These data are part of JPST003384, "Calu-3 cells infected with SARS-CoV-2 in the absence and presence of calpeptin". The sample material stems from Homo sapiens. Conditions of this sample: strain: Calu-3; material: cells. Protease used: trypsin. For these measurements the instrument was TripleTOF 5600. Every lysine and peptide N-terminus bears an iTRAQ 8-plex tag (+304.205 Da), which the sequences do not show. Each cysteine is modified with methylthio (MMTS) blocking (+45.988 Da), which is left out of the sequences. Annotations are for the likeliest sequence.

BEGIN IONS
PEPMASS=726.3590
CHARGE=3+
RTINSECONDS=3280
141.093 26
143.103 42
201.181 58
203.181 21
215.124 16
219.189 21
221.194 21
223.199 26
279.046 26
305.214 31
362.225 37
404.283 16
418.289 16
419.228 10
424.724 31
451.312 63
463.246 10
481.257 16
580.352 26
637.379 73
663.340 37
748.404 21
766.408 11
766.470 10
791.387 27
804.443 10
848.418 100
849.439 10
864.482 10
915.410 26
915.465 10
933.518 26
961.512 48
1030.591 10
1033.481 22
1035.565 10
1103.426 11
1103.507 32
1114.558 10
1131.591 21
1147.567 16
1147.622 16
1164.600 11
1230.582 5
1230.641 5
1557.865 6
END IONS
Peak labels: 451.312 is y1 +K; 580.352 is y2 +E; 637.379 is y3 +G; 766.408 is y4 +E; 915.410 is y5 +C; 362.225 is b1 +G; 663.340 is b3 +WD; 791.387 is b4 +Q; 848.418 is b5 +G; 961.512 is b6 +L; 1131.591 is b8 +LG; 748.404 is y4-H2O; 1114.558 is b8-NH3
First choice: GWDQGLLGMCEGEK, high
Mods: only the fixed ones; Precursor mass error: -1.1 ppm; Bonds covered: 11 of 13; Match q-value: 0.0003; Protein: Peptidyl-prolyl cis-trans isomerase FKBP2 (FKBP2, P26885); Location: 88-101